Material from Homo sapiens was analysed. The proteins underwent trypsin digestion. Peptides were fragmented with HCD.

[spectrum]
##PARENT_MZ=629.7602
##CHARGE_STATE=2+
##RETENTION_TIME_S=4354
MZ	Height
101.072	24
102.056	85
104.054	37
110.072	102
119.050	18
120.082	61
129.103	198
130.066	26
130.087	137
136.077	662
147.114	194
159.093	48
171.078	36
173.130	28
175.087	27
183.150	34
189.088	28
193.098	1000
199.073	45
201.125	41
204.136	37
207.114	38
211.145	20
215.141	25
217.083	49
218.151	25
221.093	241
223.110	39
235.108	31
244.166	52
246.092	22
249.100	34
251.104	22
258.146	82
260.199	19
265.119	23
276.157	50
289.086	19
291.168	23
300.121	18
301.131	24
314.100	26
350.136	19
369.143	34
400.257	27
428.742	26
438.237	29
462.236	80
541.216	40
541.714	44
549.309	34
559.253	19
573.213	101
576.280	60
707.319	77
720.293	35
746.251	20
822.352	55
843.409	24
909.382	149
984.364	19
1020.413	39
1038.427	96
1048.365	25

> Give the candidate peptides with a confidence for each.
GYESDMNWEK - almost certain, 99%

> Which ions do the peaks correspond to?
147.114 is y1; 276.157 is y2; 462.236 is y3; 576.280 is y4; 707.319 is y5; 822.352 is y6; 909.382 is y7; 1038.427 is y8; 221.093 is b2; 350.136 is b3; 129.103 is y1-H2O; 130.087 is y1-NH3; 258.146 is y2-H2O; 559.253 is y4-NH3; 1020.413 is y8-H2O; 193.098 is a2; 189.088 is internal-ES-CO; 199.073 is internal-ES-H2O; 217.083 is internal-ES; 246.092 is internal-MN; 301.131 is internal-NW; 102.056 is E immonium; 104.054 is M immonium; 136.077 is Y immonium; 159.093 is W immonium

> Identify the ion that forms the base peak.
m/z 193.098 = a2; the first 2 residues (GY), charge 1+, minus CO.

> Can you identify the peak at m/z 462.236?
For m/z 462.236, the assignment is y3: the last 3 residues (WEK), charge 1+.

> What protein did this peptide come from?
Aldehyde oxidase (AOX1, Q06278), residues 1144 to 1153.